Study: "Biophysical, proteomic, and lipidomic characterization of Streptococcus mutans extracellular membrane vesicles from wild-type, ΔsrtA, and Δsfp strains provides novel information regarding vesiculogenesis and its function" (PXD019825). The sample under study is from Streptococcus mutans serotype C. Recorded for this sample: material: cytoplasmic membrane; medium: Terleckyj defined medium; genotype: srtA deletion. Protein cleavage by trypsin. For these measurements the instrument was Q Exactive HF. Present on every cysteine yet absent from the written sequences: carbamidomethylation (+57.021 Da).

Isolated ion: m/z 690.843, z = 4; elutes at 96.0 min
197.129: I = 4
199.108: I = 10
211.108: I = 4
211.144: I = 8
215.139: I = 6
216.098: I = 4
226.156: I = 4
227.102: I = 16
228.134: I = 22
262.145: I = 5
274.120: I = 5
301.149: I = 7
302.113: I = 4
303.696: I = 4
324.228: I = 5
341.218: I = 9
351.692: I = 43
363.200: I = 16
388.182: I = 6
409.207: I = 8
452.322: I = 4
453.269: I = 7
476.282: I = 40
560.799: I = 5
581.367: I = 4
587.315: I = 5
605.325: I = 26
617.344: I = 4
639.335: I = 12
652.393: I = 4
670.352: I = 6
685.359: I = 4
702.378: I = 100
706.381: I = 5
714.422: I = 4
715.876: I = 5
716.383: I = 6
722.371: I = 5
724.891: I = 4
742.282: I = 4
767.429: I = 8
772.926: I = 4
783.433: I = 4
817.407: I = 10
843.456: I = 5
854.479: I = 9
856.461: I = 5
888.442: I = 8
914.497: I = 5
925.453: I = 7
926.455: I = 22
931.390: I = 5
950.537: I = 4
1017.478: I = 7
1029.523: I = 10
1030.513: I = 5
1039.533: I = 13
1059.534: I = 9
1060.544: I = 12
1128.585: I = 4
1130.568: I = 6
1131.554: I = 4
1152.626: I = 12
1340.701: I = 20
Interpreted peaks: 363.20 = y3, 476.28 = y4, 605.33 = y5, 702.38 = y6, 351.69 = y6^2, 817.41 = y7, 409.21 = y7^2, 888.44 = y8, 1017.48 = y9, 1130.57 = y10, 1340.70 = y12, 301.15 = b3, 388.18 = b4, 931.39 = b8, 587.32 = y5-18, 197.13 = internal IT-18, 199.11 = internal PE-28, 211.14 = internal PL, 215.14 = internal IT, 216.10 = internal QS, 226.16 = internal KP, 227.10 = internal PE, 228.13 = internal QV, 274.12 = internal SW, 302.11 = internal WD, 324.23 = internal PLL, 452.32 = internal KPLL, 453.27 = internal PLLE, 639.34 = internal PLLEAD
Candidate: TAQSWDNQVDFKPLLEADPEITSR
Posterior probability: 99%
Modifications: none; Formula: C121H186N32O42; Calculated monoisotopic mass: 2759.3402 Da; Cleavages seen: 12 of 23; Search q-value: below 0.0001; Source protein: Adenylosuccinate lyase (purB, P72478); Location: 379-402; Precursor neutral mass: 2759.343 Da